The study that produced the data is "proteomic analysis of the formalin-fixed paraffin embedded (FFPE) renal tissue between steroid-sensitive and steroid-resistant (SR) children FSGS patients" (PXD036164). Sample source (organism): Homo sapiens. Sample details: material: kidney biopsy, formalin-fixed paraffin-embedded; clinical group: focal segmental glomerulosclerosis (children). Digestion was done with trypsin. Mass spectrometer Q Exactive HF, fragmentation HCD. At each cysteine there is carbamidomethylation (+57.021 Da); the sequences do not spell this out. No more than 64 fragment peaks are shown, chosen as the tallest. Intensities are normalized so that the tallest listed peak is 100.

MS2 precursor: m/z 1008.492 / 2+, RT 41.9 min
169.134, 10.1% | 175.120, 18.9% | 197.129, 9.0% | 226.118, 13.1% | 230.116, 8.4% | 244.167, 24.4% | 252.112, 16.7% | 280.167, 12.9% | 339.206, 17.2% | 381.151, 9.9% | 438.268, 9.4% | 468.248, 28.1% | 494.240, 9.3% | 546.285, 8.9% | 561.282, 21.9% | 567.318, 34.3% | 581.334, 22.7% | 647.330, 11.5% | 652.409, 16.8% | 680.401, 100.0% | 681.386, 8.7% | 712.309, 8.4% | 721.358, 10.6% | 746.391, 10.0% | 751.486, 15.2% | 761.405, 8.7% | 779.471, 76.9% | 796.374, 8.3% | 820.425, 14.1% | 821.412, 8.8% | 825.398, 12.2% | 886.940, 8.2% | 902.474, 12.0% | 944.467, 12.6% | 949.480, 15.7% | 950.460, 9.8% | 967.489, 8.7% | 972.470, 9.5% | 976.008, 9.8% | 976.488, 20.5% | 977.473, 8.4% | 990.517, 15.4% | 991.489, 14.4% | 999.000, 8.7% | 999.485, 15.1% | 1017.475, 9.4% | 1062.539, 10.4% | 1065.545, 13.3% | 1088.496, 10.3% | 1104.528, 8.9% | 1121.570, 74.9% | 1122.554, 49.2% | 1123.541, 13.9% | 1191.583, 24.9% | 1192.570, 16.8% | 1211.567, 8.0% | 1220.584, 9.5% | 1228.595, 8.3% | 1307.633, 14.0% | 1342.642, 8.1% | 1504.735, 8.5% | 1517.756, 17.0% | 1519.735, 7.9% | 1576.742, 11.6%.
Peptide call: HNEIM(+15.99)AIFFTSGTSGYPK 99%
Molecular formula: C91H134N22O28S
Monoisotopic mass: 2014.9459 Da
Matched intensity: 19%
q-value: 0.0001
Protein match: Acyl-coenzyme A synthetase ACSM3, mitochondrial (ACSM3, Q53FZ2)
Residues: 226-243
Taxon: Homo sapiens
Precursor neutral mass: 2014.969 Da
Ions assigned: y11+ (1191.583), y2+ (244.167), p-CH4SO++ (976.488), b2+ (252.112), p-H2O++ (999.485), b11+ (1307.633), a8+ (944.467), b7+ (825.398), b3+ (381.151), b8+ (972.470), b10+ (1220.584), b4+ (494.240), y14-H2O+ (1504.735), b6+ (712.309), y8+ (796.374)